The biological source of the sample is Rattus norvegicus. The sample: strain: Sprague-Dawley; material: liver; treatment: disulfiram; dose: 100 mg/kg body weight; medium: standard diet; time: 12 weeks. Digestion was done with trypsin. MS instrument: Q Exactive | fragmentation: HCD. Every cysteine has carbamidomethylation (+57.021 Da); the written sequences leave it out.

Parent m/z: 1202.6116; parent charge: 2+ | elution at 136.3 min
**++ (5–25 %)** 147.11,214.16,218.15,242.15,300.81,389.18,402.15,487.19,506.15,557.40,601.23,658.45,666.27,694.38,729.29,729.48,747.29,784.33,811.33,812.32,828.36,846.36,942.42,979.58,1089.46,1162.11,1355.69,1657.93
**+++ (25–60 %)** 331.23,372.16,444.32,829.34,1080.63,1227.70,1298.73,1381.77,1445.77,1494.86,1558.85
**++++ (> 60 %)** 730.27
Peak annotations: 147.11 [y1], 218.15 [y2], 331.23 [y3], 444.32 [y4], 557.40 [y5], 658.45 [y6], 729.48 [y7], 979.58 [y9], 1080.63 [y10], 1227.70 [y11], 1298.73 [y12], 1445.77 [y13], 1558.85 [y14], 1657.93 [y15], 242.15 [b2], 389.18 [b3], 747.29 [b6], 846.36 [b7], 1381.77 [y13-CH4SO], 1494.86 [y14-CH4SO], 372.16 [b3-NH3], 487.19 [b4-NH3], 601.23 [b5-NH3], 729.29 [b6-H2O], 730.27 [b6-NH3], 828.36 [b7-H2O], 829.34 [b7-NH3], 942.42 [b8-NH3], 1089.46 [b9-NH3], 214.16 [a2], 506.15 [int. M(ox)DNE]
Peptide: QLM(ox)DNEVLM(ox)AFTSYATIILAK (near certain)
Modified residues: oxidation on M3 and oxidation on M9
Molecular formula: C107H174N24O34S2
Precursor error: +0.9 ppm
Backbone bonds with an ion: 16 of 20
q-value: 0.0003
Measured neutral mass: 2403.209 Da
Residues whose order the peaks leave open: Q1-L2, D4-E6, S13-Y14